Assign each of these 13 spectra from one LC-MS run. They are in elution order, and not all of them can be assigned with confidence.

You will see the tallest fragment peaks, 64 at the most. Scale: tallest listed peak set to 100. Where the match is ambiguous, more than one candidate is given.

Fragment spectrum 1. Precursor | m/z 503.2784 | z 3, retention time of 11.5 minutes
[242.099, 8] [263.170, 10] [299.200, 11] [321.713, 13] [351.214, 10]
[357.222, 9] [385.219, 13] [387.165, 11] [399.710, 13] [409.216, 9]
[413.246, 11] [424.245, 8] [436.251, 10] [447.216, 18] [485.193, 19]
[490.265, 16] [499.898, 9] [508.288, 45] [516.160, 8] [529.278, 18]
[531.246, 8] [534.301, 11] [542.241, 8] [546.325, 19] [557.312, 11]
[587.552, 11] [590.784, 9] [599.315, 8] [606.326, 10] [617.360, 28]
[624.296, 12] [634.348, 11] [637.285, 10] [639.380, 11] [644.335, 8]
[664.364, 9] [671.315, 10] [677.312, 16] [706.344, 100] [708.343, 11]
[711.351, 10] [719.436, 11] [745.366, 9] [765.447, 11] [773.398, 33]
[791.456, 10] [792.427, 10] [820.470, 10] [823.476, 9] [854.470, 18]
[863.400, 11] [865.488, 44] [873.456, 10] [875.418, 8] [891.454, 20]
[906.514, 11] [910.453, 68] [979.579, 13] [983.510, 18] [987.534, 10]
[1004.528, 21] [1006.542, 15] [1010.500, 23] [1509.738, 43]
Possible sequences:
#1 HHGPTITAK(cam)LYGR: 0.35
#2 other: 0.65
Peak assignments:
[242.099, 8][?] [263.170, 10][?] [299.200, 11][?] [321.713, 13][?] [351.214, 10][?]
[357.222, 9][?] [385.219, 13][?] [387.165, 11][?] [399.710, 13][?] [409.216, 9][?]
[413.246, 11][?] [424.245, 8][y7-18(2+)] [436.251, 10][?] [447.216, 18][?] [485.193, 19][?]
[490.265, 16][?] [499.898, 9][?] [508.288, 45][y4] [516.160, 8][?] [529.278, 18][?]
[531.246, 8][?] [534.301, 11][?] [542.241, 8][?] [546.325, 19][?] [557.312, 11][b10(2+)]
[587.552, 11][?] [590.784, 9][?] [599.315, 8][?] [606.326, 10][?] [617.360, 28][y11(2+)]
[624.296, 12][?] [634.348, 11][?] [637.285, 10][?] [639.380, 11][?] [644.335, 8][?]
[664.364, 9][?] [671.315, 10][?] [677.312, 16][?] [706.344, 100][?] [708.343, 11][?]
[711.351, 10][?] [719.436, 11][?] [745.366, 9][?] [765.447, 11][?] [773.398, 33][?]
[791.456, 10][?] [792.427, 10][?] [820.470, 10][?] [823.476, 9][?] [854.470, 18][?]
[863.400, 11][?] [865.488, 44][y7] [873.456, 10][?] [875.418, 8][?] [891.454, 20][?]
[906.514, 11][?] [910.453, 68][?] [979.579, 13][?] [983.510, 18][b9-17] [987.534, 10][?]
[1004.528, 21][?] [1006.542, 15][?] [1010.500, 23][?] [1509.738, 43][?]

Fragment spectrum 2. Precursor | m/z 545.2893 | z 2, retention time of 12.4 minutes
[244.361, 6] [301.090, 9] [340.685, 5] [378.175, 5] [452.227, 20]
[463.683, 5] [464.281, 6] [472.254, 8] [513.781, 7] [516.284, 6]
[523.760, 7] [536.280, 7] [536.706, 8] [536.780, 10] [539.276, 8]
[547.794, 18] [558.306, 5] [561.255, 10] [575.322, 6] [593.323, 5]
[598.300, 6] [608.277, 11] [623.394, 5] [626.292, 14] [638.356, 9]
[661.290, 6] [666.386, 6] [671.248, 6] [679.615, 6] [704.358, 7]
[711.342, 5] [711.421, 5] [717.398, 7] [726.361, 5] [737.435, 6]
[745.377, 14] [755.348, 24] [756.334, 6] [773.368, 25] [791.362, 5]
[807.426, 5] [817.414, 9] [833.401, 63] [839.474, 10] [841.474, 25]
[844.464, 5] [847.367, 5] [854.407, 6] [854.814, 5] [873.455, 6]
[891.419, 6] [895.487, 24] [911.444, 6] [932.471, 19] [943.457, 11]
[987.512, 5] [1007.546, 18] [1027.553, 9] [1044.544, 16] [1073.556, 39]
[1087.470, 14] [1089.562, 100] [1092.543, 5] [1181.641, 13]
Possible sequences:
#1 H(cam)GTVSSFVAK: 0.40
#2 (cam)-HGTVSSFVAK: 0.25
#3 other: 0.35
The site of the modification is ambiguous.
Peak assignments, taking the likeliest candidate:
[244.361, 6][?] [301.090, 9][?] [340.685, 5][?] [378.175, 5][b7-18(2+)] [452.227, 20][b4]
[463.683, 5][?] [464.281, 6][y4] [472.254, 8][?] [513.781, 7][?] [516.284, 6][?]
[523.760, 7][?] [536.280, 7][parent-18(2+)] [536.706, 8][?] [536.780, 10][parent-17(2+)] [539.276, 8][?]
[547.794, 18][?] [558.306, 5][?] [561.255, 10][?] [575.322, 6][?] [593.323, 5][?]
[598.300, 6][a6] [608.277, 11][b6-18] [623.394, 5][?] [626.292, 14][b6] [638.356, 9][y6]
[661.290, 6][?] [666.386, 6][?] [671.248, 6][?] [679.615, 6][?] [704.358, 7][?]
[711.342, 5][?] [711.421, 5][?] [717.398, 7][?] [726.361, 5][?] [737.435, 6][?]
[745.377, 14][?] [755.348, 24][b7-18] [756.334, 6][?] [773.368, 25][b7] [791.362, 5][?]
[807.426, 5][?] [817.414, 9][?] [833.401, 63][?] [839.474, 10][?] [841.474, 25][?]
[844.464, 5][?] [847.367, 5][?] [854.407, 6][b8-18] [854.814, 5][?] [873.455, 6][?]
[891.419, 6][?] [895.487, 24][y9] [911.444, 6][?] [932.471, 19][?] [943.457, 11][b9]
[987.512, 5][?] [1007.546, 18][?] [1027.553, 9][?] [1044.544, 16][?] [1073.556, 39][?]
[1087.470, 14][?] [1089.562, 100][?] [1092.543, 5][?] [1181.641, 13][?]

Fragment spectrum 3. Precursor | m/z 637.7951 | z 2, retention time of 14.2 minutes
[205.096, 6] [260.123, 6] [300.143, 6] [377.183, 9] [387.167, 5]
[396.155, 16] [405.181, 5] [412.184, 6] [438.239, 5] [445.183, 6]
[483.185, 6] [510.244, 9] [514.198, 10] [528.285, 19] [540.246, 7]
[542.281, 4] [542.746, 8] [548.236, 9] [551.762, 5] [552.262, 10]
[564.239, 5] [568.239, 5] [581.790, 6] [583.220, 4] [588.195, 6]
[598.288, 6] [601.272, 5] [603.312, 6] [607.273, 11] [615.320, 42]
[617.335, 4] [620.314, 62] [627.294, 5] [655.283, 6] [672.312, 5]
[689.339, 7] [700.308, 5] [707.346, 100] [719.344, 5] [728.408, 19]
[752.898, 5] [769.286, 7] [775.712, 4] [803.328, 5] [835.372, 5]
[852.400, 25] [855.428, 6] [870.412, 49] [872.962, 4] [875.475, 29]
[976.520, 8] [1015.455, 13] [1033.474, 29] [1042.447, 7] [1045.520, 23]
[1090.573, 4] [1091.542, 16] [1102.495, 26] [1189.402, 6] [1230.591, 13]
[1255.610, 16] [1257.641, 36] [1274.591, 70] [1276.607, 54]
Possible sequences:
#1 TAS(-h2o)YYSPYGQR: 0.80
#2 other: 0.20
Peak assignments:
[205.096, 6][?] [260.123, 6][?] [300.143, 6][?] [377.183, 9][a4] [387.167, 5][b4-18]
[396.155, 16][internal S(-h2o)YY] [405.181, 5][b4] [412.184, 6][?] [438.239, 5][?] [445.183, 6][?]
[483.185, 6][internal S(-h2o)YYS] [510.244, 9][?] [514.198, 10][?] [528.285, 19][?] [540.246, 7][a5]
[542.281, 4][?] [542.746, 8][y9-18(2+)] [548.236, 9][?] [551.762, 5][?] [552.262, 10][?]
[564.239, 5][?] [568.239, 5][b5] [581.790, 6][?] [583.220, 4][?] [588.195, 6][?]
[598.288, 6][?] [601.272, 5][?] [603.312, 6][?] [607.273, 11][?] [615.320, 42][?]
[617.335, 4][?] [620.314, 62][y5] [627.294, 5][?] [655.283, 6][?] [672.312, 5][?]
[689.339, 7][y6-18] [700.308, 5][?] [707.346, 100][y6] [719.344, 5][?] [728.408, 19][?]
[752.898, 5][?] [769.286, 7][?] [775.712, 4][?] [803.328, 5][?] [835.372, 5][?]
[852.400, 25][y7-18] [855.428, 6][?] [870.412, 49][y7] [872.962, 4][?] [875.475, 29][?]
[976.520, 8][?] [1015.455, 13][y8-18] [1033.474, 29][y8] [1042.447, 7][?] [1045.520, 23][?]
[1090.573, 4][?] [1091.542, 16][?] [1102.495, 26][y9] [1189.402, 6][?] [1230.591, 13][?]
[1255.610, 16][?] [1257.641, 36][?] [1274.591, 70][?] [1276.607, 54][?]

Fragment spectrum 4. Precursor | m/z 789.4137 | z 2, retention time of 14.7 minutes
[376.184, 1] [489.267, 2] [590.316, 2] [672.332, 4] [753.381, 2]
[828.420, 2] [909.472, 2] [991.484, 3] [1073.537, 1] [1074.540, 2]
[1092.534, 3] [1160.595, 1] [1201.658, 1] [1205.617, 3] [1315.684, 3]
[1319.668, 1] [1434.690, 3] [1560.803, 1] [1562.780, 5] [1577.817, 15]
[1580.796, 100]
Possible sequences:
#1 IN(deam)FVGGNKLQSTGNK: 0.25
#2 SNRKGEVGFLAEDR: 0.20
#3 other: 0.55
Peak assignments, taking the likeliest candidate:
[376.184, 1][b3] [489.267, 2][?] [590.316, 2][?] [672.332, 4][?] [753.381, 2][?]
[828.420, 2][?] [909.472, 2][?] [991.484, 3][?] [1073.537, 1][?] [1074.540, 2][?]
[1092.534, 3][?] [1160.595, 1][?] [1201.658, 1][?] [1205.617, 3][?] [1315.684, 3][?]
[1319.668, 1][?] [1434.690, 3][?] [1560.803, 1][?] [1562.780, 5][?] [1577.817, 15][?]
[1580.796, 100][?]

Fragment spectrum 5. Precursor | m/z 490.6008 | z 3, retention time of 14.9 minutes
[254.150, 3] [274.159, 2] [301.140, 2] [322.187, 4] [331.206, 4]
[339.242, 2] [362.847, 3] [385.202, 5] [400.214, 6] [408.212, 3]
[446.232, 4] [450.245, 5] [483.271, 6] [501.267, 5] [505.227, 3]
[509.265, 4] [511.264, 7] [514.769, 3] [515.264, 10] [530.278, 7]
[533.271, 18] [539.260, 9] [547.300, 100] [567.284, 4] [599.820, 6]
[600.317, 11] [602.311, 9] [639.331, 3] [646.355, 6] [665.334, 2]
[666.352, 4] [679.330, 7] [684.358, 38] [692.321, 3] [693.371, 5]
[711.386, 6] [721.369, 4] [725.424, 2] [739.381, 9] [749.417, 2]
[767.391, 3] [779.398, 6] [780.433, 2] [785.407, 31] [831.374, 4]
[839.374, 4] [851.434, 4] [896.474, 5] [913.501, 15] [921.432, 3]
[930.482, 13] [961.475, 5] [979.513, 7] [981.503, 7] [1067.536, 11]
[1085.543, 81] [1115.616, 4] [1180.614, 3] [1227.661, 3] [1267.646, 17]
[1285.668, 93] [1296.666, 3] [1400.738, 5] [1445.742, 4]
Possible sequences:
#1 ALSLGDKTHPQFR: 0.99
Chemical formula: C65H104N20O19 | Cleavage: one end was not made by the enzyme | Residues whose order the peaks leave open: A1-L2, F12-R13
Peak assignments:
[254.150, 3][b3-18] [274.159, 2][?] [301.140, 2][?] [322.187, 4][y2] [331.206, 4][?]
[339.242, 2][?] [362.847, 3][?] [385.202, 5][?] [400.214, 6][y10(3+)] [408.212, 3][?]
[446.232, 4][?] [450.245, 5][y3] [483.271, 6][?] [501.267, 5][?] [505.227, 3][?]
[509.265, 4][?] [511.264, 7][?] [514.769, 3][y8(2+)] [515.264, 10][?] [530.278, 7][y4-17]
[533.271, 18][?] [539.260, 9][?] [547.300, 100][y4] [567.284, 4][?] [599.820, 6][y10(2+)]
[600.317, 11][?] [602.311, 9][?] [639.331, 3][b12-18(2+)] [646.355, 6][?] [665.334, 2][?]
[666.352, 4][?] [679.330, 7][?] [684.358, 38][y5] [692.321, 3][?] [693.371, 5][?]
[711.386, 6][?] [721.369, 4][?] [725.424, 2][?] [739.381, 9][?] [749.417, 2][?]
[767.391, 3][y6-18] [779.398, 6][?] [780.433, 2][?] [785.407, 31][y6] [831.374, 4][?]
[839.374, 4][?] [851.434, 4][?] [896.474, 5][y7-17] [913.501, 15][y7] [921.432, 3][?]
[930.482, 13][?] [961.475, 5][?] [979.513, 7][?] [981.503, 7][?] [1067.536, 11][y9-18]
[1085.543, 81][y9] [1115.616, 4][?] [1180.614, 3][y10-18] [1227.661, 3][?] [1267.646, 17][y11-18]
[1285.668, 93][y11] [1296.666, 3][?] [1400.738, 5][?] [1445.742, 4][?]

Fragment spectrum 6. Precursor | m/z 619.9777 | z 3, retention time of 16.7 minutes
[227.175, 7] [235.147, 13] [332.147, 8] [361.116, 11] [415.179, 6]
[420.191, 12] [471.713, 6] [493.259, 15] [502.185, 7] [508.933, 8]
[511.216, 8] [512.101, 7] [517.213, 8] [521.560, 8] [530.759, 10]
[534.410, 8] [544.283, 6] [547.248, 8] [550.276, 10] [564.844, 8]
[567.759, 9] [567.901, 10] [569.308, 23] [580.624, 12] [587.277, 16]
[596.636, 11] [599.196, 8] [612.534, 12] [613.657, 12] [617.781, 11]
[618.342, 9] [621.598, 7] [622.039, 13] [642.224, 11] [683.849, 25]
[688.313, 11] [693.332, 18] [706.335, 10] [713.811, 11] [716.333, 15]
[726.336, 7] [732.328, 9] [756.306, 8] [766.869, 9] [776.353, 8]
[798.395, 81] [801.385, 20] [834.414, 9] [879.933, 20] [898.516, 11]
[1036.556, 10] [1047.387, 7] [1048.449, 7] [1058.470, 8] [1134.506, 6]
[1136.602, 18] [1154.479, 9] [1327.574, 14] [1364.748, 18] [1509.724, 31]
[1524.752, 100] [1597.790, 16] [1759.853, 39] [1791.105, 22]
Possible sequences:
#1 VYAC(cam)EVT(-h2o)HQGLSSPVTK: 0.20
#2 VYAC(cam)EVTHQGLSSPVT(-h2o)K: 0.05
#3 VYAC(cam)EVTHQGLSS(-h2o)PVTK: 0.05
#4 VYAC(cam)EVTHQGLS(-h2o)SPVTK: 0.05
#5 other: 0.65
The site of the modification is ambiguous.
Peak assignments, taking the likeliest candidate:
[227.175, 7][?] [235.147, 13][a2] [332.147, 8][?] [361.116, 11][internal AC(cam)E] [415.179, 6][?]
[420.191, 12][?] [471.713, 6][b8(2+)] [493.259, 15][?] [502.185, 7][?] [508.933, 8][?]
[511.216, 8][?] [512.101, 7][?] [517.213, 8][?] [521.560, 8][?] [530.759, 10][?]
[534.410, 8][?] [544.283, 6][?] [547.248, 8][?] [550.276, 10][?] [564.844, 8][?]
[567.759, 9][?] [567.901, 10][?] [569.308, 23][?] [580.624, 12][?] [587.277, 16][?]
[596.636, 11][?] [599.196, 8][?] [612.534, 12][?] [613.657, 12][?] [617.781, 11][?]
[618.342, 9][y6] [621.598, 7][?] [622.039, 13][?] [642.224, 11][?] [683.849, 25][?]
[688.313, 11][?] [693.332, 18][?] [706.335, 10][?] [713.811, 11][?] [716.333, 15][?]
[726.336, 7][?] [732.328, 9][?] [756.306, 8][?] [766.869, 9][?] [776.353, 8][?]
[798.395, 81][y15(2+)] [801.385, 20][?] [834.414, 9][?] [879.933, 20][y16(2+)] [898.516, 11][y9-18]
[1036.556, 10][y10-17] [1047.387, 7][?] [1048.449, 7][?] [1058.470, 8][?] [1134.506, 6][?]
[1136.602, 18][y11] [1154.479, 9][?] [1327.574, 14][?] [1364.748, 18][?] [1509.724, 31][?]
[1524.752, 100][y14] [1597.790, 16][?] [1759.853, 39][?] [1791.105, 22][?]

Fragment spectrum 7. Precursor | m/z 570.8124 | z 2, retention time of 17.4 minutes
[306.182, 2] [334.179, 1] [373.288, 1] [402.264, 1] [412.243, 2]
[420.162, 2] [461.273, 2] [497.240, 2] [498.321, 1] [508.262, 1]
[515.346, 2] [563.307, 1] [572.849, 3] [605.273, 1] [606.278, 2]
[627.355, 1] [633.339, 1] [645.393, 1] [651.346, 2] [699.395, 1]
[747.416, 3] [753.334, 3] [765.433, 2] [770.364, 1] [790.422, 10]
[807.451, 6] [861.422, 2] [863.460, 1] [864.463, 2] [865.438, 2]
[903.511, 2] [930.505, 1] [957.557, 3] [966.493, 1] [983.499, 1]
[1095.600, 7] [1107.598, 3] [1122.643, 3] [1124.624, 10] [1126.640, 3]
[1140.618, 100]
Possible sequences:
#1 (cam)-YLYEIARR: 0.40
#2 other: 0.60
Peak assignments:
[306.182, 2][a2] [334.179, 1][b2] [373.288, 1][?] [402.264, 1][y3] [412.243, 2][?]
[420.162, 2][?] [461.273, 2][?] [497.240, 2][b3] [498.321, 1][y4-17] [508.262, 1][?]
[515.346, 2][y4] [563.307, 1][?] [572.849, 3][?] [605.273, 1][?] [606.278, 2][?]
[627.355, 1][y5-17] [633.339, 1][?] [645.393, 1][?] [651.346, 2][?] [699.395, 1][?]
[747.416, 3][?] [753.334, 3][?] [765.433, 2][?] [770.364, 1][?] [790.422, 10][y6-17]
[807.451, 6][y6] [861.422, 2][?] [863.460, 1][?] [864.463, 2][?] [865.438, 2][?]
[903.511, 2][y7-17] [930.505, 1][?] [957.557, 3][?] [966.493, 1][b7] [983.499, 1][?]
[1095.600, 7][?] [1107.598, 3][?] [1122.643, 3][?] [1124.624, 10][?] [1126.640, 3][?]
[1140.618, 100][parent]

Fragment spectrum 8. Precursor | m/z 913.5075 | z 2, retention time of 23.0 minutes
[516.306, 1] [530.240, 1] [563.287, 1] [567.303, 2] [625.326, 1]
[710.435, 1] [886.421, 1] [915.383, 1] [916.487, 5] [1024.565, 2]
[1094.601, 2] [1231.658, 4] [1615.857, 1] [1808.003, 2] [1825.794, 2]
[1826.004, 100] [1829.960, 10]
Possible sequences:
#1 PLVWVHASPEHVVVTR: 0.85
#2 other: 0.15
Chemical formula: C85H132N24O21 | Cleavage: one end was not made by the enzyme | Residues whose order the peaks leave open: P1-L2, V3-V5, A7-E10, H11-R16
Peak assignments:
[516.306, 1][?] [530.240, 1][?] [563.287, 1][?] [567.303, 2][?] [625.326, 1][?]
[710.435, 1][y6] [886.421, 1][?] [915.383, 1][?] [916.487, 5][?] [1024.565, 2][?]
[1094.601, 2][y10] [1231.658, 4][y11] [1615.857, 1][y14] [1808.003, 2][?] [1825.794, 2][?]
[1826.004, 100][parent] [1829.960, 10][?]

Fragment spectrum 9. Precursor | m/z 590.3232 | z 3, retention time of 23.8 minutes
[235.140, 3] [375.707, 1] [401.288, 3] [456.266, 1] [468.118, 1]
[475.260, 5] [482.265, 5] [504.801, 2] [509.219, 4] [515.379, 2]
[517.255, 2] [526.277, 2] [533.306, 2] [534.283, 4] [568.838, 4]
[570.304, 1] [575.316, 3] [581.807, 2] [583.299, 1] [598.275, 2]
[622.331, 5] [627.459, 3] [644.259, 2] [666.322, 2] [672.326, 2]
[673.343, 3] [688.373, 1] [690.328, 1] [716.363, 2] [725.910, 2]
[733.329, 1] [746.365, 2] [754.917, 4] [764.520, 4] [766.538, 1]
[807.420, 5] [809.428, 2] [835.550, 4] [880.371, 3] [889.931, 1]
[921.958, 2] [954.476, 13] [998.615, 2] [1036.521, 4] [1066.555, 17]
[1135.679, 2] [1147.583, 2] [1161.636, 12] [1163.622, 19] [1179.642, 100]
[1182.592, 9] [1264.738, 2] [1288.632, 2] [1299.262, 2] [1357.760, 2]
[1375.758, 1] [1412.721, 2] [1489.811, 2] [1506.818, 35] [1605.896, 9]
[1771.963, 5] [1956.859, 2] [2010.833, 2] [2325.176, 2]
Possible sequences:
#1 YVGGQEH(ox)FAHLLILR: 0.55
#2 other: 0.45
Peak assignments:
[235.140, 3][?] [375.707, 1][?] [401.288, 3][y3] [456.266, 1][?] [468.118, 1][?]
[475.260, 5][?] [482.265, 5][?] [504.801, 2][?] [509.219, 4][?] [515.379, 2][?]
[517.255, 2][?] [526.277, 2][?] [533.306, 2][?] [534.283, 4][?] [568.838, 4][?]
[570.304, 1][?] [575.316, 3][?] [581.807, 2][?] [583.299, 1][?] [598.275, 2][?]
[622.331, 5][?] [627.459, 3][y5] [644.259, 2][?] [666.322, 2][?] [672.326, 2][?]
[673.343, 3][?] [688.373, 1][y11-17(2+)] [690.328, 1][?] [716.363, 2][?] [725.910, 2][?]
[733.329, 1][?] [746.365, 2][?] [754.917, 4][?] [764.520, 4][y6] [766.538, 1][?]
[807.420, 5][?] [809.428, 2][?] [835.550, 4][y7] [880.371, 3][?] [889.931, 1][?]
[921.958, 2][?] [954.476, 13][?] [998.615, 2][?] [1036.521, 4][?] [1066.555, 17][?]
[1135.679, 2][y9] [1147.583, 2][?] [1161.636, 12][?] [1163.622, 19][?] [1179.642, 100][?]
[1182.592, 9][?] [1264.738, 2][y10] [1288.632, 2][?] [1299.262, 2][?] [1357.760, 2][?]
[1375.758, 1][y11-17] [1412.721, 2][?] [1489.811, 2][y13-17] [1506.818, 35][y13] [1605.896, 9][y14]
[1771.963, 5][?] [1956.859, 2][?] [2010.833, 2][?] [2325.176, 2][?]

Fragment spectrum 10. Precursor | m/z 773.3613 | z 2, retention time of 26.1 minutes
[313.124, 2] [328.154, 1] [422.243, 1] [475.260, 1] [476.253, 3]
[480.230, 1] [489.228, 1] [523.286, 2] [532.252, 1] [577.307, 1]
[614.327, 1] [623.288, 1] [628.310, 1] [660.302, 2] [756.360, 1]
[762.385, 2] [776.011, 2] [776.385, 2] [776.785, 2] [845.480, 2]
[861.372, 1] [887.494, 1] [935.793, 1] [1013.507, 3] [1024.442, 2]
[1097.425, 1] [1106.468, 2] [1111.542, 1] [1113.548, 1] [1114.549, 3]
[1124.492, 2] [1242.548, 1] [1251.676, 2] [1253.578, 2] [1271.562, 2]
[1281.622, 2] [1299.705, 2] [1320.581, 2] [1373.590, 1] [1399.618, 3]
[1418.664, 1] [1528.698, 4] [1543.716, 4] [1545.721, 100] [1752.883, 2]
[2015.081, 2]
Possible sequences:
#1 M(cam)REWFSETFQK: 0.15
#2 (cam)-MREWFSETFQK: 0.10
#3 MRE(cam)WFSETFQK: 0.10
#4 other: 0.65
The site of the modification is ambiguous.
Peak assignments, taking the likeliest candidate:
[313.124, 2][?] [328.154, 1][?] [422.243, 1][y3] [475.260, 1][?] [476.253, 3][?]
[480.230, 1][?] [489.228, 1][?] [523.286, 2][y4] [532.252, 1][?] [577.307, 1][?]
[614.327, 1][?] [623.288, 1][?] [628.310, 1][?] [660.302, 2][b4] [756.360, 1][?]
[762.385, 2][?] [776.011, 2][?] [776.385, 2][?] [776.785, 2][?] [845.480, 2][?]
[861.372, 1][?] [887.494, 1][?] [935.793, 1][?] [1013.507, 3][?] [1024.442, 2][?]
[1097.425, 1][?] [1106.468, 2][?] [1111.542, 1][?] [1113.548, 1][?] [1114.549, 3][?]
[1124.492, 2][b8] [1242.548, 1][?] [1251.676, 2][?] [1253.578, 2][?] [1271.562, 2][b9]
[1281.622, 2][?] [1299.705, 2][?] [1320.581, 2][?] [1373.590, 1][?] [1399.618, 3][b10]
[1418.664, 1][?] [1528.698, 4][?] [1543.716, 4][?] [1545.721, 100][parent] [1752.883, 2][?]
[2015.081, 2][?]

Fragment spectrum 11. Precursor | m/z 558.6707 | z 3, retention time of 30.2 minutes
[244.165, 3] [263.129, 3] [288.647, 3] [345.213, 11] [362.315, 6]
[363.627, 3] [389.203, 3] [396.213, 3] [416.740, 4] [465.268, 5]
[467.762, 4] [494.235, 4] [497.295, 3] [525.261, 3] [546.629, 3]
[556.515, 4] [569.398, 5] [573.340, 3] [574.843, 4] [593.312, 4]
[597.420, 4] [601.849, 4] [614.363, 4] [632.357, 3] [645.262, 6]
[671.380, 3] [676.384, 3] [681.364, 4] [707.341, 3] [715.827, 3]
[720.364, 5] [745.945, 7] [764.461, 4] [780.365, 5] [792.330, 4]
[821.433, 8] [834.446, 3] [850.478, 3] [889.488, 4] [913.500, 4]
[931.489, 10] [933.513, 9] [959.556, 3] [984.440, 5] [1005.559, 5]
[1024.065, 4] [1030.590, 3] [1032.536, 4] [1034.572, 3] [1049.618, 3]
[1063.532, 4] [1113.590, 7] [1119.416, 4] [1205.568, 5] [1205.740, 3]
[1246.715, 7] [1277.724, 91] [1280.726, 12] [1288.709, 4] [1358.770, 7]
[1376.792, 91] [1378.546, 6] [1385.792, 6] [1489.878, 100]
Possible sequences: no reliable match

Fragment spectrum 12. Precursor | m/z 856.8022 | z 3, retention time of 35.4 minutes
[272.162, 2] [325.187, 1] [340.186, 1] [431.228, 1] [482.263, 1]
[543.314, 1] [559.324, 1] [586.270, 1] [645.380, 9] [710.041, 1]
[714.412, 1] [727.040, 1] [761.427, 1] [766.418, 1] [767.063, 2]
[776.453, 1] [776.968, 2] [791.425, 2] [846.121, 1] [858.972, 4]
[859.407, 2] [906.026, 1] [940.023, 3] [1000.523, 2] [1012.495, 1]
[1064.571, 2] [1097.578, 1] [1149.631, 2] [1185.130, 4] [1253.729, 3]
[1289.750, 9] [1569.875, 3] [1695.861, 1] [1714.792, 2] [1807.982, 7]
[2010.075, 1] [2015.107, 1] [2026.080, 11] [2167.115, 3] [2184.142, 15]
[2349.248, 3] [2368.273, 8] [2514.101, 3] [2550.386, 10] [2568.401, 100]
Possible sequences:
#1 SLALGTFAHTPALASLGLSN(deam)NRLSR: 0.85
#2 other: 0.15
Chemical formula: C112H186N34O35 | Residues whose order the peaks leave open: S1-L2, G5-T6, H9-T10, P11-N20, N21-R22, L23-R25
Peak assignments:
[272.162, 2][b3] [325.187, 1][?] [340.186, 1][?] [431.228, 1][?] [482.263, 1][?]
[543.314, 1][b6] [559.324, 1][?] [586.270, 1][?] [645.380, 9][y5] [710.041, 1][?]
[714.412, 1][?] [727.040, 1][?] [761.427, 1][b8] [766.418, 1][y22(3+)] [767.063, 2][?]
[776.453, 1][?] [776.968, 2][?] [791.425, 2][?] [846.121, 1][?] [858.972, 4][?]
[859.407, 2][?] [906.026, 1][?] [940.023, 3][y18(2+)] [1000.523, 2][y9-17] [1012.495, 1][?]
[1064.571, 2][?] [1097.578, 1][b22(2+)] [1149.631, 2][?] [1185.130, 4][?] [1253.729, 3][?]
[1289.750, 9][?] [1569.875, 3][y15] [1695.861, 1][?] [1714.792, 2][?] [1807.982, 7][y17]
[2010.075, 1][?] [2015.107, 1][?] [2026.080, 11][y19] [2167.115, 3][y21-17] [2184.142, 15][y21]
[2349.248, 3][?] [2368.273, 8][y23] [2514.101, 3][?] [2550.386, 10][?] [2568.401, 100][parent]

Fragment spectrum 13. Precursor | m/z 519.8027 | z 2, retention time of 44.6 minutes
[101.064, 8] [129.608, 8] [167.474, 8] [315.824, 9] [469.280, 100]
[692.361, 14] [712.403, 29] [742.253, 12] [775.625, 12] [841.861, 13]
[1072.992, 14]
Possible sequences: none found

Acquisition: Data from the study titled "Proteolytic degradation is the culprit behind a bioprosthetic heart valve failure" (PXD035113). Sample organism: Homo sapiens. Proteins were proteolysed with trypsin. Acquisition was done on maXis.